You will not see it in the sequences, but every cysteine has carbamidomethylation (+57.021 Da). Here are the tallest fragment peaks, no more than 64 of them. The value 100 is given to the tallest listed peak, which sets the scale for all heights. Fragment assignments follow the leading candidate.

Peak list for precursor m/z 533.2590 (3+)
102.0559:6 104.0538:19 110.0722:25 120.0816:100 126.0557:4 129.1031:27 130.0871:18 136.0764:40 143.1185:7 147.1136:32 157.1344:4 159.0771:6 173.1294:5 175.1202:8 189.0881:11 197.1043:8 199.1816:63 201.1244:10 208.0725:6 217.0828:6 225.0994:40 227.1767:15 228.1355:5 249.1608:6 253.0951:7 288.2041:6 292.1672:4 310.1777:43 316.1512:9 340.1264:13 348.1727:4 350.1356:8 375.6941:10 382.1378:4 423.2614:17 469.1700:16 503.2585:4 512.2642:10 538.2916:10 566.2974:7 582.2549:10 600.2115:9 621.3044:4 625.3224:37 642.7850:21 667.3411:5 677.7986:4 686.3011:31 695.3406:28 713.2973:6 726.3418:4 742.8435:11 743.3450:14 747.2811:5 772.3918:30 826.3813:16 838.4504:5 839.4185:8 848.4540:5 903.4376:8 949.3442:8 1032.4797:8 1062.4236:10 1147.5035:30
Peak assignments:
147.1136 y1
310.1777 y2
423.2614 y3
538.2916 y4
625.3224 y5
772.3918 y6
903.4376 y7
1032.4797 y8
1147.5035 y9
642.7850 y10(2+)
686.3011 y11(2+)
742.8435 y12(2+)
227.1767 b2
566.2974 b5
695.3406 b6
348.1727 b6(2+)
826.3813 b7
129.1031 y1-18
130.0871 y1-17
292.1672 y2-18
199.1816 a2
667.3411 a6
173.1294 int. IS-28
197.1043 int. SH-28
201.1244 int. IS
225.0994 int. SH
253.0951 int. HD
316.1512 int. SDI
340.1264 int. SHD
350.1356 int. FSD
382.1378 int. HDE
469.1700 int. SHDE
102.0559 E immonium
104.0538 M immonium
110.0722 H immonium
120.0816 F immonium
136.0764 Y immonium
743.3450 y12(2+) isotope
Top candidate: LISHDEMFSDIYK (0.99)
Monoisotopic mass: 1596.7494 Da
Precursor error: +3.6 ppm
Matched intensity: 82%
Bonds covered: 12 of 12
Precursor neutral mass: 1596.755 Da
Order not fixed by the main ion series: none

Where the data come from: Sample organism: Homo sapiens. The sample: material: saliva; clinical group: healthy; fraction: 5. Ion dissociation was performed by HCD.